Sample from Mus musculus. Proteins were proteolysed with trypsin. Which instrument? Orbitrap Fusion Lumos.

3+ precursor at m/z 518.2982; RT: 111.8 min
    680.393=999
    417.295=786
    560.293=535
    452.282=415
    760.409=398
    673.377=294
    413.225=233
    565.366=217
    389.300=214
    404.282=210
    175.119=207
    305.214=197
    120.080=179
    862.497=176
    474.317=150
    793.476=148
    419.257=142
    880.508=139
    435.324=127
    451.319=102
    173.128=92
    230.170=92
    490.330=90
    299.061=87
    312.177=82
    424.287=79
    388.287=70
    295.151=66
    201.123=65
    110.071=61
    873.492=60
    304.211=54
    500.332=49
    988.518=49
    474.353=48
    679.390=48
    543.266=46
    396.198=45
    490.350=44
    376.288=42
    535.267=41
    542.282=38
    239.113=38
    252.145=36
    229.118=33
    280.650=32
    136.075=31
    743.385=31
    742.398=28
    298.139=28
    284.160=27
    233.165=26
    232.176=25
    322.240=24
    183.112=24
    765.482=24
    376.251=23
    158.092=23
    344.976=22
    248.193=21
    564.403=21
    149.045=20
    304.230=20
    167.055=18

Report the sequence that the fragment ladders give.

The precursor has m/z 518.2982 and charge 3+, which gives a neutral mass of 1551.873 Da.

y ions: C-terminus first, starting mass water plus a proton (19.018):
y1 175.119: +156.101 = R
y2 312.177: +137.058 = H
y3 413.225: +101.048 = T
y4 560.293: +147.068 = F
y5 673.377: +113.084 = L/I
y6 760.409: +87.032 = S
y7 873.492: +113.083 = L/I
y8 988.518: +115.026 = D
Interval from the last y ion to the full peptide (MH+): 564.36 = a gap, perhaps F + L/I, after taking off the terminal +304.21

For the b series, read from the N-terminus and start from a proton (1.007):
b1 452.282: +451.275 = F with the terminal +304.21
b2 565.366: +113.084 = L/I
b3 680.393: +115.027 = D
b4 793.476: +113.083 = L/I
b5 880.508: +87.032 = S

(+304.21)-FLDLSLFTHR, calculated mass 1551.873 Da, is the peptide that was matched. Caveat: nothing in these steps tells L from I.

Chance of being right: 99%
Peak labels: 175.119 y1, 312.177 y2, 413.225 y3, 560.293 y4, 280.650 y4^2+, 673.377 y5, 760.409 y6, 873.492 y7, 988.518 y8, 452.282 b1, 565.366 b2, 680.393 b3, 793.476 b4, 880.508 b5, 158.092 y1-17, 295.151 y2-17, 396.198 y3-17, 542.282 y4-18, 543.266 y4-17, 742.398 y6-18, 743.385 y6-17, 862.497 b5-18, 424.287 a1, 765.482 a4, 173.128 internal LS-28, 183.112 internal LS-18, 201.123 internal LS, 229.118 internal LD, 239.113 internal TH, 110.071 imm(H), 120.080 imm(F), 305.214 intact tag